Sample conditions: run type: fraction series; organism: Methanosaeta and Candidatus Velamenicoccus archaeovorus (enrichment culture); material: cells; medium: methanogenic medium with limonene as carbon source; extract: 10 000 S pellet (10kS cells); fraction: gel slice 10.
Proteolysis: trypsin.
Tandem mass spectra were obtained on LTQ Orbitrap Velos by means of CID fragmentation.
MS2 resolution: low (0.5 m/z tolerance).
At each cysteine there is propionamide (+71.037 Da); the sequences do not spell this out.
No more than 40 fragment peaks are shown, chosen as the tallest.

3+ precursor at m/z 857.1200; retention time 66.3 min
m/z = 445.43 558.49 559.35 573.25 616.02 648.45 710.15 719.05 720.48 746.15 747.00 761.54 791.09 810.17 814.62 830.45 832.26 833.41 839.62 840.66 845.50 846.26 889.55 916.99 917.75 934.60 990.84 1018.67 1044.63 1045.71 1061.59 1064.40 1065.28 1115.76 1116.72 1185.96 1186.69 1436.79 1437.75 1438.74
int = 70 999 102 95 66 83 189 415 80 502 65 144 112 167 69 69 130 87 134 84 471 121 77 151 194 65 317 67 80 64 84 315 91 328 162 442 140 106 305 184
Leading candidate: QAGGEFFLTKPYDPEKLNFVLR
Match confidence: 99%
Calculated monoisotopic mass: 2568.3377 Da; Mass error: +0.2 ppm; Share of listed intensity explained: 65%; Cleavages seen: 12 of 21; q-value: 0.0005; Measured neutral mass: 2568.338 Da
Labelled peaks:
y7++	445.43
y9++	558.49
b6-NH3	573.25
y10++	616.02
y5	648.45
y17+++	710.15
b13-H2O++	719.05
y12++	746.15
y6	761.54
y20+++	791.09
y13++	810.17
y21+++	814.62
y7	889.55
y15++	916.99
b9-NH3	934.60
y16++	990.84
b10-H2O	1061.59
y17++	1064.40
y9	1115.76
y9 M+1	1116.72
y20++	1185.96